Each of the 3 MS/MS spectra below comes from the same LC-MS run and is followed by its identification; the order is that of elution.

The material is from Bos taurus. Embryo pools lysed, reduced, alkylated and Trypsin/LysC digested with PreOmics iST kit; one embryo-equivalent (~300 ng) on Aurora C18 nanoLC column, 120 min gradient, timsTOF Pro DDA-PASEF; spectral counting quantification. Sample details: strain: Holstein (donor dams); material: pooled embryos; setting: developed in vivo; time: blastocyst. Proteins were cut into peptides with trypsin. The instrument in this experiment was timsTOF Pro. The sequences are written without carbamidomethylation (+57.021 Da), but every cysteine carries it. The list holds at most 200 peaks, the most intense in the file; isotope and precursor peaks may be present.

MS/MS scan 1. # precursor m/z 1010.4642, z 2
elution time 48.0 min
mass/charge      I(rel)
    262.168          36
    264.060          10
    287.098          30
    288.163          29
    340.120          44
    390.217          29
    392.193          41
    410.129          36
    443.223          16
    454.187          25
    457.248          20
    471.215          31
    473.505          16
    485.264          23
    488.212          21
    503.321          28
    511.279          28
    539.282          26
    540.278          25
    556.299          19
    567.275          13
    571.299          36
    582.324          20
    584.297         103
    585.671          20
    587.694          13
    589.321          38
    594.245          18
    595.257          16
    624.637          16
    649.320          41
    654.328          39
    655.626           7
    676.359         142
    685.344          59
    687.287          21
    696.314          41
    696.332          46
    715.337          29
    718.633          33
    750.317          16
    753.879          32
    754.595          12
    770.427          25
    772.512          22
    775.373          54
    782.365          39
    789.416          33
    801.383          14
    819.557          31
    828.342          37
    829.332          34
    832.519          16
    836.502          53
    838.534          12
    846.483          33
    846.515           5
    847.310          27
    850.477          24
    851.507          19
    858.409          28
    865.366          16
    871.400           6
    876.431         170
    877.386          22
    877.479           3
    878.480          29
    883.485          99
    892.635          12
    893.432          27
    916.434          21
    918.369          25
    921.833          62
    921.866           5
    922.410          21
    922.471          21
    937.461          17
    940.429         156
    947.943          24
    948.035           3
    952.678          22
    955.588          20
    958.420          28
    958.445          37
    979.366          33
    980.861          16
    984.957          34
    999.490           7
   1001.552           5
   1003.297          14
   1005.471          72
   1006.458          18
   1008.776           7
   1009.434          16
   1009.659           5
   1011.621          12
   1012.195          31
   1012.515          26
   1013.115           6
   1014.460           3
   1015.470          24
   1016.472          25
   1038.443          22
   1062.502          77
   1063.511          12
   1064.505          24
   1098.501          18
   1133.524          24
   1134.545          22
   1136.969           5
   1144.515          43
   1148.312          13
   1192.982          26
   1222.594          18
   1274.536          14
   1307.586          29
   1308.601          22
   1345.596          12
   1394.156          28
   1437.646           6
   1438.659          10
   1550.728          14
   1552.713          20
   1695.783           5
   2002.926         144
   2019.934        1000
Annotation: {"589.321": "y5", "676.359": "y6", "876.431": "y8", "1005.471": "y9", "1062.502": "y10", "1133.524": "y11", "567.275": "y11^2", "1307.586": "y13", "775.373": "y15^2", "471.215": "b5", "584.297": "b6", "958.445": "b10", "1015.470": "b11", "1144.515": "b12", "485.264": "y4-NH3", "858.409": "y8-H2O", "937.461": "y18-H2O^2", "340.120": "b4-H2O", "454.187": "b5-NH3", "696.314": "b7-NH3", "782.365": "b8-H2O", "940.429": "b10-H2O", "443.223": "a5", "2019.934": "precursor", "287.098": "internal GND", "1016.472": "b11 isotope", "1063.511": "y10 isotope", "1308.601": "y13 isotope"}
Putative peptide: AGNDLIESSAGEEASSLQNK (prob. 0.90)
Explained intensity: 50%
Precursor neutral mass: 2018.914 Da

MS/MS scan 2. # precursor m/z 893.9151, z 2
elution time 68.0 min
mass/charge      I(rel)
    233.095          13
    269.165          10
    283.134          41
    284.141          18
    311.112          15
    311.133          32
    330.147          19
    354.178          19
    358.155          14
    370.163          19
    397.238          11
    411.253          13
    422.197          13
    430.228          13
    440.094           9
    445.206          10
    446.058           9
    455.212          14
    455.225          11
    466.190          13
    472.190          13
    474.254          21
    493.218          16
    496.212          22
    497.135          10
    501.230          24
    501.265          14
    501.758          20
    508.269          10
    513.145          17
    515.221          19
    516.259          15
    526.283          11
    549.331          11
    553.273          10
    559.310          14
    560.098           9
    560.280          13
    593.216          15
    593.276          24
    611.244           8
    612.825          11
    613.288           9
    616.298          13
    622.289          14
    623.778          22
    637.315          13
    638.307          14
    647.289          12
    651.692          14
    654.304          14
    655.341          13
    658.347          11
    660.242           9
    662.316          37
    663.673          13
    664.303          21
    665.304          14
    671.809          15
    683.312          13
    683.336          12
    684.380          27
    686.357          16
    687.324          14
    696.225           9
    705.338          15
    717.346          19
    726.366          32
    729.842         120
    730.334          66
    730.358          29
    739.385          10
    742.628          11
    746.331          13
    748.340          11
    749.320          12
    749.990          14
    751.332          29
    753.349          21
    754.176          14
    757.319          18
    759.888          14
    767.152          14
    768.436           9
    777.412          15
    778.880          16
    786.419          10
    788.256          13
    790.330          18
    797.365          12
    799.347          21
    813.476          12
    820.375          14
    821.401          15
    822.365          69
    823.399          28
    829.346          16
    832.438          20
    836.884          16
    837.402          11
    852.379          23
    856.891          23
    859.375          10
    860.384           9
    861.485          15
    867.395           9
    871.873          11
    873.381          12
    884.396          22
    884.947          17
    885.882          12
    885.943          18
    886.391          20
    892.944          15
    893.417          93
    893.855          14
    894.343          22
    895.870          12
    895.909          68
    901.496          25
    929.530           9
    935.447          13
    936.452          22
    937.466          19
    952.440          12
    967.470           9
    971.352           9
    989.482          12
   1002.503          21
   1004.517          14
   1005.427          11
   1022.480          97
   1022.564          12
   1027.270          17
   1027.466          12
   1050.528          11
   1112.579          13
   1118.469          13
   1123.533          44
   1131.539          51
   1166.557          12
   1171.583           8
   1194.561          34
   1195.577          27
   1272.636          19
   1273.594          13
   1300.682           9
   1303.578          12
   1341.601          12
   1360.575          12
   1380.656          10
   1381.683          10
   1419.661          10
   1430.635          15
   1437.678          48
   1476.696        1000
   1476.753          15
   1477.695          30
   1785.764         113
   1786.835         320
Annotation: {"622.289": "y5", "751.332": "y6", "822.365": "y7", "935.447": "y8", "1022.480": "y9", "1123.533": "y10", "1194.561": "y11", "1476.696": "y14", "820.375": "y15^2", "311.133": "b2", "664.303": "b6", "852.379": "b8", "729.842": "y14-H2O^2", "730.334": "y14-NH3^2", "665.304": "b6 isotope", "1477.695": "y14 isotope"}
Putative peptide: FYPGQATSLAENFADR (prob. 0.99)
Explained intensity: 37%
Precursor neutral mass: 1785.816 Da

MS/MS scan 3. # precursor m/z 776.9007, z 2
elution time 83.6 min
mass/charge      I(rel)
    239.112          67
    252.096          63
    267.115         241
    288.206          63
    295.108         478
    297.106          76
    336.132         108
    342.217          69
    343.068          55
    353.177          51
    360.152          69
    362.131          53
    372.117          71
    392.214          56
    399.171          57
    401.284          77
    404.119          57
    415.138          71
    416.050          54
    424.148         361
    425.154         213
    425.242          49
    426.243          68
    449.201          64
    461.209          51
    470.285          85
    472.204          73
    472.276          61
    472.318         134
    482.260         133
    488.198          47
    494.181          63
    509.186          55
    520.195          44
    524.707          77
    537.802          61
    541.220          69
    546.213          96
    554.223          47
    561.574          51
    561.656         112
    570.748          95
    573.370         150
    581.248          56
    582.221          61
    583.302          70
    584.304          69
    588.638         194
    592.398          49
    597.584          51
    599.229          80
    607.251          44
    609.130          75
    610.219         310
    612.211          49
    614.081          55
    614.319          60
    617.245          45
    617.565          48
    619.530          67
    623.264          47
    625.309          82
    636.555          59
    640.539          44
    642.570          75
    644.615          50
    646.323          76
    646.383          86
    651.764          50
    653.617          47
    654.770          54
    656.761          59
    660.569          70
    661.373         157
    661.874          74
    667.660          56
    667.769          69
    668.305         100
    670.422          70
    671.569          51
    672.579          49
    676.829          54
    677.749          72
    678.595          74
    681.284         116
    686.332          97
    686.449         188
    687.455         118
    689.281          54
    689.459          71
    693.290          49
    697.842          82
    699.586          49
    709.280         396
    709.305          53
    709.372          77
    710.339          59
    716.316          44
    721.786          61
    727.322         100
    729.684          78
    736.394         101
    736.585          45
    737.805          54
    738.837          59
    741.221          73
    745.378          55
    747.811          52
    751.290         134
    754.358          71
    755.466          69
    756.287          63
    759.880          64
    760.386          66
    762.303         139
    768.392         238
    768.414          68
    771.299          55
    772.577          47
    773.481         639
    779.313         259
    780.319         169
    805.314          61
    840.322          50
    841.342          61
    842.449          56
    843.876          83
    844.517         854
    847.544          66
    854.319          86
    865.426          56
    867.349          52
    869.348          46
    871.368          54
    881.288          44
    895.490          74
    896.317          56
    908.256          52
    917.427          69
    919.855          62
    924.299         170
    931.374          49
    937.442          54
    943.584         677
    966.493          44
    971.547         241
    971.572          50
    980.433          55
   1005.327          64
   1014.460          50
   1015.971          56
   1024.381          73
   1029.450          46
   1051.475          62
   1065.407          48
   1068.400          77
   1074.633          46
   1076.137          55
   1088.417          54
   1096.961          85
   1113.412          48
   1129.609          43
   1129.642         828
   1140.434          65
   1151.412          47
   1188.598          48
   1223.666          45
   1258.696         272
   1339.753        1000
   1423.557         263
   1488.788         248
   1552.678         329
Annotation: {"288.206": "y2", "401.284": "y3", "472.318": "y4", "573.370": "y5", "686.449": "y6", "773.481": "y7", "844.517": "y8", "943.584": "y9", "1129.642": "y11", "1258.696": "y12", "295.108": "b2", "424.148": "b3", "610.219": "b5", "709.280": "b6", "867.349": "b8", "980.433": "b9", "755.466": "y7-H2O", "360.152": "b3-CH4SO", "546.213": "b5-CH4SO", "716.316": "b7-CH4SO", "762.303": "b7-H2O", "267.115": "a2", "582.221": "a5", "681.284": "a6", "768.392": "precursor-NH3^2", "425.154": "b3 isotope", "687.455": "y6 isotope"}
Putative peptide: M[+15.9949]FEGEVASLTAILR (prob. 0.99)
Explained intensity: 38%
Precursor neutral mass: 1551.787 Da
Likely also present: DVPLGTPLCIIVEK [z=2] - b5 482.260, b6 583.302, y8 971.547, y12 1339.753